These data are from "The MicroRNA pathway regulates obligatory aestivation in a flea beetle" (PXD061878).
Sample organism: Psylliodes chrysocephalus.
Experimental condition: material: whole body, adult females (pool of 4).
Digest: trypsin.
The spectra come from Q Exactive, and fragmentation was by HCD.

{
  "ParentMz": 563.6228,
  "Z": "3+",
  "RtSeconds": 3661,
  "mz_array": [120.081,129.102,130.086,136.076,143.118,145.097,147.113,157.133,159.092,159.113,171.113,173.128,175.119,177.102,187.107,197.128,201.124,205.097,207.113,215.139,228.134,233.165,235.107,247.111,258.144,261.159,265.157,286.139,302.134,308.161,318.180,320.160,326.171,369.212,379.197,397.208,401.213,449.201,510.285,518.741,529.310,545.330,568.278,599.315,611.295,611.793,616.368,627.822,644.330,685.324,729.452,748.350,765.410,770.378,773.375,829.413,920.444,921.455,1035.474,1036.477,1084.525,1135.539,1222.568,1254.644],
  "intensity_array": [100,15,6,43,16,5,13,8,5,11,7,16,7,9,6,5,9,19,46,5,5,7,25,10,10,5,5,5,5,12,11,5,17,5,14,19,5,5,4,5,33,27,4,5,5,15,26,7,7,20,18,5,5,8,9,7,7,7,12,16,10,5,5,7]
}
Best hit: AYSLGLGDFFEDVKK
Estimated confidence: fairly confident
Next best: none
Mods: none
Chemical formula: C79H117N17O24
Precursor error: +0.5 ppm
Matched intensity: 39%
Species: Psylliodes chrysocephalus
Observed mass: 1687.847 Da
Peptide ends: one end was not made by the enzyme
Fragment ions: 147.113 = y1 | 765.410 = y6 | 1084.525 = y9 | 599.315 = y10^2 | 1254.644 = y11 | 627.822 = y11^2 | 235.107 = b2 | 129.102 = y1-H2O | 130.086 = y1-NH3 | 644.330 = b7-H2O | 207.113 = a2 | 228.134 = internal GLG | 258.144 = internal SLG | 286.139 = internal LGD | 120.081 = Imm-F | 136.076 = Imm-Y